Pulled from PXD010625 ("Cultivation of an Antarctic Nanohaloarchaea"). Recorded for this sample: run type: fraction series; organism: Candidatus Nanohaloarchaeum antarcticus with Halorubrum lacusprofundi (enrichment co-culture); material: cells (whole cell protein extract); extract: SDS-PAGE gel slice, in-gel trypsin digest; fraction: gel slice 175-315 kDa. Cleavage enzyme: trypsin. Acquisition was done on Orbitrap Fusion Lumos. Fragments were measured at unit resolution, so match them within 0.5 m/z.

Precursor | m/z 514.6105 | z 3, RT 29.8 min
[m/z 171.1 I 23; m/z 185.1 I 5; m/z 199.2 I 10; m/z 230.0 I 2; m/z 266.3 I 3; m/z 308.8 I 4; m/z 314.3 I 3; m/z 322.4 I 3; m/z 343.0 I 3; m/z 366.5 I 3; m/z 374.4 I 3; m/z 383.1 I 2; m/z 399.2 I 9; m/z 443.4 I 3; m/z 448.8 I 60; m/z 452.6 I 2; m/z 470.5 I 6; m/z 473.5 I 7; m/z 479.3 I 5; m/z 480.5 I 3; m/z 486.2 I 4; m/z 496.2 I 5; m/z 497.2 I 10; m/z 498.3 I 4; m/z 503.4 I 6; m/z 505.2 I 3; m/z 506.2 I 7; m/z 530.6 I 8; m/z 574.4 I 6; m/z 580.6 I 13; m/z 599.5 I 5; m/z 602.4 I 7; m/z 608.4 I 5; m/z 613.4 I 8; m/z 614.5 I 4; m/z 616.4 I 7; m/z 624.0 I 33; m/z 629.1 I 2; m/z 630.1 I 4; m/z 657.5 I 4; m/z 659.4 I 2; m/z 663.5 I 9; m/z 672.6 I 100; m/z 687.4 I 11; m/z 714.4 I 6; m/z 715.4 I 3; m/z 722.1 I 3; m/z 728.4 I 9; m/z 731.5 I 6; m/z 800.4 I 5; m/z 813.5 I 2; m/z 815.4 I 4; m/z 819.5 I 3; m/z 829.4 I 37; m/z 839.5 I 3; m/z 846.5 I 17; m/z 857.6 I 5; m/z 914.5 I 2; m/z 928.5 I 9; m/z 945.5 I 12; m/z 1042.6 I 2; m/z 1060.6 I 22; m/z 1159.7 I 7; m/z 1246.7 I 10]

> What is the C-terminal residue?
Lysine, written K.

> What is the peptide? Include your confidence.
{"VVPSVDVDDIERAK": "99%"}

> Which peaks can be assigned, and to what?
672.6: y12++; 448.8: y12+++; 624.0: y11++; 171.1: a2+; 1060.6: y9+; 846.5: y7+; 580.6: y10++; 945.5: y8+; 1246.7: y11+; 199.2: b2+; 928.5: y8-NH3+; 616.4: y5+; 1159.7: y10+; 473.5: y8++; 731.5: y6+; 714.4: y6-NH3+; 503.4: y4+; 308.8: y5++; 722.1: y13++; 374.4: y3+; 715.4: y6-NH3+ isotope

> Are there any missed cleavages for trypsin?
The peptide has 1, after R12.

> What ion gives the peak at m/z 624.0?
You are looking at y11++ at m/z 624.0, which corresponds to the last 11 residues (SVDVDDIERAK), charge 2+.

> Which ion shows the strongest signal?
m/z 672.6 is identified as y12++, representing the last 12 residues (PSVDVDDIERAK), charge 2+.